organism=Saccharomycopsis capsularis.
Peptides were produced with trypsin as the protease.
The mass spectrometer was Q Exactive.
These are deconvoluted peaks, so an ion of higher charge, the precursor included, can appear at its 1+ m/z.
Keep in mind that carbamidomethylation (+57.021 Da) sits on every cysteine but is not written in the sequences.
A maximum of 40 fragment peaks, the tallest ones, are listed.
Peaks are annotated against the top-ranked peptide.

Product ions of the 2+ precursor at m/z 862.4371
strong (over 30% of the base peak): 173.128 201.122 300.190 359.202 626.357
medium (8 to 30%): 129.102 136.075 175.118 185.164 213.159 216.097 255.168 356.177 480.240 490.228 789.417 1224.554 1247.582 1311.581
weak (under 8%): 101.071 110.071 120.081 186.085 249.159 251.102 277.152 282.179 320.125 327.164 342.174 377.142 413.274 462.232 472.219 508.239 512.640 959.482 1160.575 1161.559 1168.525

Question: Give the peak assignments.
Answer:
m/z 175.118: y1 +R
m/z 359.202: y3 +PS
m/z 626.357: y6 +PGL
m/z 789.417: y7 +Y
m/z 1224.554: y12
m/z 1311.581: y13 +S
m/z 201.122: b2 +SI
m/z 300.190: b3 +V
m/z 413.274: b4 +L
m/z 342.174: y3-NH3
m/z 282.179: b3-H2O
m/z 173.128: a2
m/z 185.164: int(IV-CO)
m/z 213.159: int(IV)
m/z 136.075: Imm-Y

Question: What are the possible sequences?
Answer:
- SIVLSGGSSM[Oxidation]YPGLPSR | 99%

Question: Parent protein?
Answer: Actin-related protein 2 (DASC09_033370, A0AAV5QMI6, Saccharomycopsis crataegensis), residues 298 to 314.

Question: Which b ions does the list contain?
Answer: b2, b3 and b4.

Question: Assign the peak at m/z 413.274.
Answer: m/z 413.274: b4, the first 4 residues (SIVL), charge 1+.